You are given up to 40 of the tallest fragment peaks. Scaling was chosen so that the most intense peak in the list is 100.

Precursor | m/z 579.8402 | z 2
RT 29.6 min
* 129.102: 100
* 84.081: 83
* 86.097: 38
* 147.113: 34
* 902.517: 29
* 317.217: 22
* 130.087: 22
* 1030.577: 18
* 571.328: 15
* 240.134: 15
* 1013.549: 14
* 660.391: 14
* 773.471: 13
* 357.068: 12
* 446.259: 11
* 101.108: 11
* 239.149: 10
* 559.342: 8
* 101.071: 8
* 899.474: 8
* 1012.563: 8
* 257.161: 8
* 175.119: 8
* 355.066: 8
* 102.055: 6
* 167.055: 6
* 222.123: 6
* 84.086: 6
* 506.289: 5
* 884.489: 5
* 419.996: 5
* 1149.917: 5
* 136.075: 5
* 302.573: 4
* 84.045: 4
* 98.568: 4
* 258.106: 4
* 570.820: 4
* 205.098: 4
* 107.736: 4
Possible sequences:
#1 KQELTLEGIK (firm)
Mods: none | Calculated monoisotopic mass: 1157.6656 Da | Matched intensity: 85% | Cleavages seen: 9 of 9 | Species: Aspergillus brasiliensis | Order not fixed by the main ion series: none
Ions assigned:
84.05	imm. E-H2O
84.08	imm. K-NH3
86.10	imm. L/I
101.07	imm. Q
101.11	a1+
102.06	imm. E
129.10	y1-H2O+
130.09	y1-NH3+
147.11	y1+
239.15	b2-H2O+
240.13	b2-NH3+
257.16	b2+
258.11	internal QE
317.22	y3+
446.26	y4+
559.34	y5+
571.33	precursor-NH3++
660.39	y6+
773.47	y7+
899.47	b8+
902.52	y8+
1012.56	b9+
1013.55	y9-NH3+
1030.58	y9+

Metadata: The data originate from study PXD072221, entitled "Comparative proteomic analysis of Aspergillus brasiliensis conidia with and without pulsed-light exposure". Sample organism: Aspergillus brasiliensis CBS 101740. Sample conditions: strain: CBS 101740; material: conidia; treatment: pulsed light; dose: 1.24 J/cm2. The proteins had been digested by trypsin. Analysis was carried out on Q Exactive HF.